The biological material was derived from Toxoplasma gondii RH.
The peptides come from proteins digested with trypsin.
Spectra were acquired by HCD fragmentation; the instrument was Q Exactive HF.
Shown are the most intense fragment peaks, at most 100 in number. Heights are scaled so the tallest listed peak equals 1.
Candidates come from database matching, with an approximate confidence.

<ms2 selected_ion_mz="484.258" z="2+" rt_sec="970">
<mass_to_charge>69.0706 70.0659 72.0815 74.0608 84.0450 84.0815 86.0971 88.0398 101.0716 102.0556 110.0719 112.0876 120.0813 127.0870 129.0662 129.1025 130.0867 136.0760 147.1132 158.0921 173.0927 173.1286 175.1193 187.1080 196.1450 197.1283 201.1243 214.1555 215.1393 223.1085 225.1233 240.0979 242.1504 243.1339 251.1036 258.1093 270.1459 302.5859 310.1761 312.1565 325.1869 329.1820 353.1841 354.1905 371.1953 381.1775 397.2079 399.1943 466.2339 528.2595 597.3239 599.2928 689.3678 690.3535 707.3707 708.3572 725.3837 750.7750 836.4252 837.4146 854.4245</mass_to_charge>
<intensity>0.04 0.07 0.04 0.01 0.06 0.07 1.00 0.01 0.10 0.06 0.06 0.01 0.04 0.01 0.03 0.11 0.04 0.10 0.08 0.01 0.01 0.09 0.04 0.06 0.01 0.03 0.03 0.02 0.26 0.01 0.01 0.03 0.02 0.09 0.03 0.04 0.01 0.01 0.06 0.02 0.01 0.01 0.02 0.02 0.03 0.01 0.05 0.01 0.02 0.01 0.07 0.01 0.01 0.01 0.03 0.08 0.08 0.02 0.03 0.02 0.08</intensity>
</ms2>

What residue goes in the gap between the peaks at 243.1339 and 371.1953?
The distance between the peaks is 128.0614, which fits the residue mass of glutamine (Q), 128.0586.

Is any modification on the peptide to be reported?
Negative.

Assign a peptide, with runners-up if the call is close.
IEQISSYK (confident, 99%)

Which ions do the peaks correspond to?
84.05,immonium E-H2O
84.08,immonium K-NH3
86.10,immonium L/I
101.07,immonium Q
102.06,immonium E
129.10,y1-H2O
130.09,y1-NH3
136.08,immonium Y
147.11,y1
173.13,int IS-CO
201.12,int IS
214.16,int QI-CO
215.14,a2
223.11,int SY-CO
225.12,b2-H2O
240.10,int EQ-H2O
242.15,int QI
243.13,b2
251.10,int SY
258.11,int EQ
310.18,y2
329.18,int QIS
353.18,b3-H2O
354.19,y6-H2O^2
371.20,b3
397.21,y3
466.23,y4-H2O
597.32,y5
707.37,y6-H2O
708.36,y6-NH3
725.38,y6
854.42,y7

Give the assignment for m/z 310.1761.
Peak at m/z 310.1761, assigned y2: the last 2 residues (YK), charge 1+.

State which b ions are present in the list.
b2 and b3.